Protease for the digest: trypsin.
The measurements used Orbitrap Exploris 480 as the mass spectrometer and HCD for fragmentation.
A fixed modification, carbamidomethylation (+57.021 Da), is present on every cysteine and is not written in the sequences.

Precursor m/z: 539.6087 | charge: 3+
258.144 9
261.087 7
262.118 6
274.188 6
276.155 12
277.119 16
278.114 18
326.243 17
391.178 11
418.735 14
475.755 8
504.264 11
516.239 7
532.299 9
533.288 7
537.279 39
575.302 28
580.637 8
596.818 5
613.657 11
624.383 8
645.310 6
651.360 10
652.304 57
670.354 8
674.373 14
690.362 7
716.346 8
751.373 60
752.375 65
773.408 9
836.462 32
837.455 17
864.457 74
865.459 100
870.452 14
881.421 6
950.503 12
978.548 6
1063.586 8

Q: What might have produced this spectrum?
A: {"YNFELNPDHQLVK": "99%"}

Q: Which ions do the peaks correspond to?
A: 261.087 [b2-NH3], 278.114 [b2], 418.735 [y7++], 475.755 [y8++], 532.299 [y9++], 596.818 [y10++], 624.383 [y5], 670.354 [y11++], 836.462 [y7], 950.503 [y8], 1063.586 [y9]
Another precursor seems to contribute: VIIVDGASFR (2+, m/z 538.81): 326.243 [b3], 537.279 [y5], 652.304 [y6], 751.373 [y7], 864.457 [y8]